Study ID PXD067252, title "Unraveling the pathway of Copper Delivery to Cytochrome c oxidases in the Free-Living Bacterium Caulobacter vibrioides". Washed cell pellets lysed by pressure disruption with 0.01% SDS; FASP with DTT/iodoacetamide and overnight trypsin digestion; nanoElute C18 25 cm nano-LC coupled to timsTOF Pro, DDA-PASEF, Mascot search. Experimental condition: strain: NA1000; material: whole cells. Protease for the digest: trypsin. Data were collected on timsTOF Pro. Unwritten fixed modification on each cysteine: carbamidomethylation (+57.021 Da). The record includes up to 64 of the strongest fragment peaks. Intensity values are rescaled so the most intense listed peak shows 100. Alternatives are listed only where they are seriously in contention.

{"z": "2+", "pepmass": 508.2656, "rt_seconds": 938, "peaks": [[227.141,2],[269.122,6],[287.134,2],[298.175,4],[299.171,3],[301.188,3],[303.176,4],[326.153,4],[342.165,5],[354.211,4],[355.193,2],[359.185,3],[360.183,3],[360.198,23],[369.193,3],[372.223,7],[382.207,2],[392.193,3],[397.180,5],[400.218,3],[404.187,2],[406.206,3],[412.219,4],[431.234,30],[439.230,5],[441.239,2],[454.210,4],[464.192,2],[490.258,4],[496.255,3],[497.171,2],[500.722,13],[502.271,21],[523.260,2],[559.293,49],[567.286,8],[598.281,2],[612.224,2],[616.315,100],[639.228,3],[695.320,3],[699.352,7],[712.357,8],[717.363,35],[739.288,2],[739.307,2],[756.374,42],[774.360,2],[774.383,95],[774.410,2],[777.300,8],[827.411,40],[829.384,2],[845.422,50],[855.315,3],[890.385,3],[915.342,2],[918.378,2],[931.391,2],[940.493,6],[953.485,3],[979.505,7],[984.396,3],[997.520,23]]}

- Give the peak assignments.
  303.18 is y3; 360.20 is y4; 431.23 is y5; 502.27 is y6; 559.29 is y7; 616.32 is y8; 717.36 is y9; 359.19 is y9++; 774.38 is y10; 845.42 is y11; 299.17 is b4; 400.22 is b5; 699.35 is y9-H2O; 756.37 is y10-H2O; 827.41 is y11-H2O; 940.49 is y12-H2O; 382.21 is b5-H2O; 439.23 is b6-H2O; 496.26 is b7-H2O; 567.29 is b8-H2O; 372.22 is a5; 287.13 is internal AGTG

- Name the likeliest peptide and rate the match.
  GLAGTGGAAGAGR
Estimated confidence: 0.99
Close rivals: none

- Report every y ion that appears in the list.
  y3, y4, y5, y6, y7, y8, y9, y10 and y11.

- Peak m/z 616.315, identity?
  The annotation at m/z 616.315 is y8, which stands for the last 8 residues (GGAAGAGR), charge 1+.